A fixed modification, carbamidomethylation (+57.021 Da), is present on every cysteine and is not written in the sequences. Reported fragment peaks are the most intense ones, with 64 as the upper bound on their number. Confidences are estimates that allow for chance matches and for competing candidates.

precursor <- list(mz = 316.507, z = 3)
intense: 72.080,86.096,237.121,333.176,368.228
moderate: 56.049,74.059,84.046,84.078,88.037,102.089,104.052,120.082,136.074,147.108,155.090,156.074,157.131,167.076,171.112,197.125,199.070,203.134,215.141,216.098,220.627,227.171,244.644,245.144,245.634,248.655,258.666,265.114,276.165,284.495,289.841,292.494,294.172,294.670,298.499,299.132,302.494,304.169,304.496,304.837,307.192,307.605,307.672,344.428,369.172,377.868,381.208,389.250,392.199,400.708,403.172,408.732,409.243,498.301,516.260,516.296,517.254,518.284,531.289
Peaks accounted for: 74.059: y1++, 333.176: y3, 408.732: y7++, 403.172: b3, 516.260: b4, 392.199: b7-H2O++, 72.080: imm(V), 86.096: imm(L/I), 104.052: imm(M)
Interpretation: MRDLVGEK
Posterior probability: 80%
Competing matches: none found

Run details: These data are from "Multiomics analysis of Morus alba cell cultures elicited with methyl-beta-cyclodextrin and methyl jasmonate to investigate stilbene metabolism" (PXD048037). The specimen is from Morus alba. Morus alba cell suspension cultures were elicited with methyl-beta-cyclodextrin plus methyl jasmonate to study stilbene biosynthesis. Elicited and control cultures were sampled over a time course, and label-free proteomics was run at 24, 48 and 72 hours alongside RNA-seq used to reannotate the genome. Proteins were proteolysed with trypsin. The mass spectrometer used was 6550 iFunnel Q-TOF LC/MS, with CID as the fragmentation method.